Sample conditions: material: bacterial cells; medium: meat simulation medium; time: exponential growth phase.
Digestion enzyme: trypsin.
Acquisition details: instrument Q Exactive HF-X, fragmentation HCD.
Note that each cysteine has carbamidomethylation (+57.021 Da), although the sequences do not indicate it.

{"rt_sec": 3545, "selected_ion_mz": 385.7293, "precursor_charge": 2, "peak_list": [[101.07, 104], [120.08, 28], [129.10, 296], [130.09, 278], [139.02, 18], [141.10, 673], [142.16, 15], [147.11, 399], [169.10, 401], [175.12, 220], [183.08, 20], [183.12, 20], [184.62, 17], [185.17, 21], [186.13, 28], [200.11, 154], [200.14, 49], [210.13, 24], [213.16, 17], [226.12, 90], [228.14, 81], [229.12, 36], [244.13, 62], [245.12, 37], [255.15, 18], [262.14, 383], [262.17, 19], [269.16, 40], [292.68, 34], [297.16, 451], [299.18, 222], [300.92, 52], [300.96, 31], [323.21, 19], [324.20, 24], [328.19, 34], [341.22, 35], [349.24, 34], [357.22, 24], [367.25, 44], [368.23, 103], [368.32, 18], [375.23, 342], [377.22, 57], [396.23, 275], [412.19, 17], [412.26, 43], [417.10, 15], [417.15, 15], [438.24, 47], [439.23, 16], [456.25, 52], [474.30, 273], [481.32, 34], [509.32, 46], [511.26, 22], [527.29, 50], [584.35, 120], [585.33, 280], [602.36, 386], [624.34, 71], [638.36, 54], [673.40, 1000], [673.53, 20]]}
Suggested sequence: PAQVLDK (prob. 99%)
Mods: none
Mass error: +13.8 ppm
Organism: Carnobacterium maltaromaticum
Measured neutral mass: 769.444 Da
Ion assignments: y6 (673.40), a2 (141.10), b3 (297.16), b2 (169.10), y1 (147.11), y5 (602.36), y2 (262.14), y3 (375.23), y1-H2O (129.10), y5-NH3 (585.33), y1-NH3 (130.09), b4 (396.23), y4 (474.30), internal-AQV (299.18), internal-AQ (200.11), y5-H2O (584.35), imm Q (101.07), a4 (368.23), internal-QV (228.14), b6 (624.34), y2-H2O (244.13), precursor-NH3++ (377.22), internal-QVLD (456.25), internal-QV-CO (200.14), b5 (509.32), internal-AQVL (412.26), a3 (269.16), y2-NH3 (245.12), internal-LD (229.12), internal-QVL (341.22), internal-VLD (328.19), a5 (481.32), y5-H2O++ (292.68), y3-H2O (357.22), internal-VL-CO (185.17), internal-VL (213.16)